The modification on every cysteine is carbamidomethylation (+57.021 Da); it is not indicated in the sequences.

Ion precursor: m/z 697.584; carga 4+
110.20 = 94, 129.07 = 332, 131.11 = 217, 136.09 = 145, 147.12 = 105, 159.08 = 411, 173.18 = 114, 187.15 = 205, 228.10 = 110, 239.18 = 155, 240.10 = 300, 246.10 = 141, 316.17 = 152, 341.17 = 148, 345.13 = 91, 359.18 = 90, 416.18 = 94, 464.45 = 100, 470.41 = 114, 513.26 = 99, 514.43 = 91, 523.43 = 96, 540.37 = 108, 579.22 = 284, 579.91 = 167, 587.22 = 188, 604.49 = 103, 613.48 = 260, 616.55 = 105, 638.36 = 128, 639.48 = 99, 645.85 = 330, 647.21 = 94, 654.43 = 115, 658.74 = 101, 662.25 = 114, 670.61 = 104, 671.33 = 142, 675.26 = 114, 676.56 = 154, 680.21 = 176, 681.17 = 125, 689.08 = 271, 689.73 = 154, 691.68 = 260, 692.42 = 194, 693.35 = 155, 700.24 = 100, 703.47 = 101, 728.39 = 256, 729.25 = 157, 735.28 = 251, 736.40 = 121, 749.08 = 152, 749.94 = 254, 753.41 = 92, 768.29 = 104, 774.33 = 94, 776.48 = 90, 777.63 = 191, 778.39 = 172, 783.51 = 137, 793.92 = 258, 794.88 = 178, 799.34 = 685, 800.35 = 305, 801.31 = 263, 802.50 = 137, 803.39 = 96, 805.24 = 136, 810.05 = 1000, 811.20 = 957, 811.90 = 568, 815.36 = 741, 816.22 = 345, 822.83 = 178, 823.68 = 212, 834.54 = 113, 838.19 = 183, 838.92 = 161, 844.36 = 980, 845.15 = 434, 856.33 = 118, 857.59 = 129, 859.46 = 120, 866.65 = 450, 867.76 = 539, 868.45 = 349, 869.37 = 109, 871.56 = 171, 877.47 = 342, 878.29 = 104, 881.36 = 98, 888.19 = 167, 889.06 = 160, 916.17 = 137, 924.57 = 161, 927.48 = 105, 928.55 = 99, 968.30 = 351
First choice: GTVSPTHYNVIYDDNALKPDHM[Oxidation]QR [almost certain, 99%]
Mods: oxidation on M22; Chemical formula: C120H183N35O40S; Theoretical neutral mass: 2786.3082 Da; Intensity explained: 28%; Cleavages seen: 12 of 23; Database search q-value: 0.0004; From protein: Piwi-like protein 4 (Piwil4, Q8CGT6); Taxon: Mus musculus; Neutral mass: 2786.307 Da
Explained peaks:
  110.20 H immonium
  131.11 a2+
  136.09 Y immonium
  159.08 b2+
  240.10 b3-H2O+
  345.13 b4+
  587.22 y4+
  680.21 b7+
  728.39 y12++
  799.34 y6+
  800.35 y6+ M+1
  810.05 y13++
  838.92 b15++
  844.36 y21+++
  866.65 y14++
  877.47 y22+++
  916.17 y15++
  927.48 y7+

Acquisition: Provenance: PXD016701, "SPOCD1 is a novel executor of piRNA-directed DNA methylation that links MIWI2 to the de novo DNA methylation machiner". This sample is of Mus musculus origin. Recorded for this sample: material: foetal testis; time: embryonic day 16.5; genotype: Spocd1 HA-tagged (Spocd1HA/+); treatment: benzonase; extract: anti-HA immunoprecipitation. Cleaved with trypsin. Instrument and fragmentation method: Orbitrap Fusion Lumos, HCD. Expect fragment mass errors of up to 0.5 m/z.